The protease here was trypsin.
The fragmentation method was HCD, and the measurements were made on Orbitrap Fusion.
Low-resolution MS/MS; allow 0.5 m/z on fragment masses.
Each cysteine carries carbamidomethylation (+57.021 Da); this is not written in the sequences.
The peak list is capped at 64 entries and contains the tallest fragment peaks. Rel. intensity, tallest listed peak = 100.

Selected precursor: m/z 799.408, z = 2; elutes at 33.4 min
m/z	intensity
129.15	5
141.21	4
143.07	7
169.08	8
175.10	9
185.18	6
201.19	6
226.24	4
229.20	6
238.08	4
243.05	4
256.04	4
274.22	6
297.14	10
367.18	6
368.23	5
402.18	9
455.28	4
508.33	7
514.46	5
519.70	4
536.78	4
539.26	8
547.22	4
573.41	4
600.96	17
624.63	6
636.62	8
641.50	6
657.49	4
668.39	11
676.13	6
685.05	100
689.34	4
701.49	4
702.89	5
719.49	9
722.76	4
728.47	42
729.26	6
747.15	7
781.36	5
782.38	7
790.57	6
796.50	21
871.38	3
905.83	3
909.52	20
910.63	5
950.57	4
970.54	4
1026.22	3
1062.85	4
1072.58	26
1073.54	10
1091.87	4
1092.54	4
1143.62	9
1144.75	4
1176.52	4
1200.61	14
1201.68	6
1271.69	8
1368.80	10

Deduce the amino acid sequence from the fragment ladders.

The precursor sits at m/z 799.408 with charge 2+, so the neutral mass is 1596.801 Da.

From the C-terminus, the y series, with water plus one proton (19.018) as its origin:
y1 175.10: +156.08 = R
y2 274.22: +99.12 = V
y3 402.18: +127.96 = K/Q
y4 539.26: +137.08 = H
y5 668.39: +129.13 = E
y6 796.50: +128.11 = K/Q
y7 909.52: +113.02 = L/I
y8 1072.58: +163.06 = Y
y9 1143.62: +71.04 = A
y10 1200.61: +56.99 = G
y11 1271.69: +71.08 = A
y12 1368.80: +97.11 = P
The gap from the last y ion to the whole peptide (MH+) is 229.01, which corresponds to perhaps D + N, or K/Q + T (order unknown)

Reading the b ions from the N-terminus, with a proton (1.007) as the start:
b2 143.07: +142.06 = a gap consistent with A + A
b ion 455.28: +312.21 = a gap consistent with R + R
b ion 689.34: +234.06 = perhaps A + Y, or F + S, or H + P, or M(+15.99) + S (order unknown)

Joining the ladders at b 143.07 and y 1368.80: 86.95 = S

These steps get as far as [gap 142.06]SPAGAYL(K/Q)EH(K/Q)VR, leaving the gaps open. L is written for L/I.

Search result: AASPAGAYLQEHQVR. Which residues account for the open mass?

142.06: AA, 142.074 by calculation
The whole peptide comes to 1596.801 Da, against 1596.801 measured.

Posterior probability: 0.99
Peaks accounted for:
143.07 → b2+
175.10 → y1+
274.22 → y2+
402.18 → y3+
455.28 → b6+
508.33 → b7-H2O+
536.78 → y8++
539.26 → y4+
600.96 → y10++
636.62 → y11++
668.39 → y5+
685.05 → y12++
689.34 → b8+
719.49 → y13-H2O++
728.47 → y13++
790.57 → precursor-H2O++
796.50 → y6+
909.52 → y7+
910.63 → y7+ isotope
1072.58 → y8+
1073.54 → y8+ isotope
1143.62 → y9+
1144.75 → y9+ isotope
1200.61 → y10+
1201.68 → y10+ isotope
1271.69 → y11+
1368.80 → y12+